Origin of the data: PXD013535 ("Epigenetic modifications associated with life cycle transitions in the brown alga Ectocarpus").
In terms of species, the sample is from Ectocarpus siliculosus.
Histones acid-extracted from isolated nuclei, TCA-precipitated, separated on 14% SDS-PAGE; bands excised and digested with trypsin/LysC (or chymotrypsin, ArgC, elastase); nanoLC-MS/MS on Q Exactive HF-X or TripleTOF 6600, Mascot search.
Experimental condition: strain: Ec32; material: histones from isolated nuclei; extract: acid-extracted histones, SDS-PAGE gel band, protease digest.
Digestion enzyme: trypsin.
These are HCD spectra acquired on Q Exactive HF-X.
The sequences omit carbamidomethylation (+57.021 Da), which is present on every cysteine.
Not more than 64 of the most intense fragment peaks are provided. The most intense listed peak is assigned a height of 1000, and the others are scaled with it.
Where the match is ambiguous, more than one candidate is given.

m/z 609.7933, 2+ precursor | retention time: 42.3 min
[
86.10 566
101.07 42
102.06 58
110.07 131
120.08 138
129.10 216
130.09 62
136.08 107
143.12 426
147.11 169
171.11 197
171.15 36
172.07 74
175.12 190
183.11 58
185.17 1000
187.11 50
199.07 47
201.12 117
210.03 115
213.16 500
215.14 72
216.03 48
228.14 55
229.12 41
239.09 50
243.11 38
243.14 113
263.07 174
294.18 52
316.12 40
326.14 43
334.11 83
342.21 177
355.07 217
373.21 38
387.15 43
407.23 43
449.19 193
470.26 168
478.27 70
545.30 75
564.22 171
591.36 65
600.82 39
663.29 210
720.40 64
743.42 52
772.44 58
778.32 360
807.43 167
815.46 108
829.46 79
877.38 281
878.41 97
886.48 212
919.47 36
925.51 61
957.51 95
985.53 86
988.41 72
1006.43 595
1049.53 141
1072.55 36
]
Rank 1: VIEVDVDNCR (firm)
Molecular formula: C49H83N15O19S
Calculated monoisotopic mass: 1217.5710 Da
Precursor mass error: +0.8 ppm
Intensity explained: 51%
Backbone bonds with an ion: 7 of 9
Species: Ectocarpus siliculosus
Neutral mass: 1217.572 Da
Peaks accounted for:
m/z 86.10: immonium L/I
m/z 102.06: immonium E
m/z 175.12: y1
m/z 185.17: a2
m/z 201.12: int EV-CO
m/z 213.16: b2
m/z 215.14: int IE-CO
m/z 229.12: int EV
m/z 243.14: int IE
m/z 342.21: b3
m/z 449.19: y3
m/z 564.22: y4
m/z 663.29: y5
m/z 778.32: y6
m/z 877.38: y7
m/z 988.41: y8-H2O
m/z 1006.43: y8